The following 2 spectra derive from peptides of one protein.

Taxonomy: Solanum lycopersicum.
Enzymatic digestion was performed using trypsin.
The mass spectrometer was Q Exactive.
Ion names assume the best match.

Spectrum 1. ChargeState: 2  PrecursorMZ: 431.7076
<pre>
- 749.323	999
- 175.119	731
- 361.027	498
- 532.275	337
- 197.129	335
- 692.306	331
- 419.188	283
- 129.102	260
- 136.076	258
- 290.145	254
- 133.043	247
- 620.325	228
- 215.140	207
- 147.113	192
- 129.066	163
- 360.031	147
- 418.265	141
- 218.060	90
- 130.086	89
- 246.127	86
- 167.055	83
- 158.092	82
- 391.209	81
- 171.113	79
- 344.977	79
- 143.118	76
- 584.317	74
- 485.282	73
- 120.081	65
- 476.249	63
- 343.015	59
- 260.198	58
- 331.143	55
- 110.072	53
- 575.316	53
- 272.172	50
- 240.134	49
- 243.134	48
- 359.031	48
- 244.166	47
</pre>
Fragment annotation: y_1 175.119; y_2 290.145; y_3 419.188; y_4 532.275; y_5 692.306; y_6 749.323; b_2 171.113; b_3 331.143; y_1-NH3 158.092; a_2 143.118; IE-CO internal 215.140; GC(cam) internal 218.060; IE internal 243.134; immonium C(cam) 133.043
Ranking:
1. LGC(cam)IEDR (near certain, 99%)

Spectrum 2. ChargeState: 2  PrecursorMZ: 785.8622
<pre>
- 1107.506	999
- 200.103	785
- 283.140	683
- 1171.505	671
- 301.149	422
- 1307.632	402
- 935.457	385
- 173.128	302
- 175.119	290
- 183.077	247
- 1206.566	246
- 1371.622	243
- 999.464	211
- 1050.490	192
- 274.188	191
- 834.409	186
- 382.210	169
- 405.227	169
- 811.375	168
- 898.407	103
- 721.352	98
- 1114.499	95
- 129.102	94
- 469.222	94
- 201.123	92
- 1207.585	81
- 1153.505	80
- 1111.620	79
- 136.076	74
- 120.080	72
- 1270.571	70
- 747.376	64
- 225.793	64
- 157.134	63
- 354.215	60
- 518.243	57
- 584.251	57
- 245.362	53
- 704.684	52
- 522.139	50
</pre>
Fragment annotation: y_1 175.119; y_3 469.222; y_4 584.251; y_6 811.375; y_7 898.407; y_8 999.464; y_10 1171.505; y_11 1270.571; y_12 1371.622; b_2 200.103; b_3 301.149; y_3-CH4SO 405.227; y_6-CH4SO 747.376; y_7-CH4SO 834.409; y_8-CH4SO 935.457; y_9-CH4SO 1050.490; y_10-CH4SO 1107.506; y_10-H2O 1153.505; b_2-NH3 183.077; b_3-H2O 283.140; b_4-H2O 382.210; TV-CO internal 173.128; TV internal 201.123; immonium F 120.080
Ranking:
1. AQTVGDTSNLDFM(ox)R (near certain, 99%)

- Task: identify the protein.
  Histidine kinase/HSP90-like ATPase domain-containing protein (LOC101254814, A0A3Q7HA43).

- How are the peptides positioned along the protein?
  LGCIEDR (509-515), AQTVGDTSNLDFMR (676-689).

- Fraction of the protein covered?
  A total of 21 of 794 residues (3%).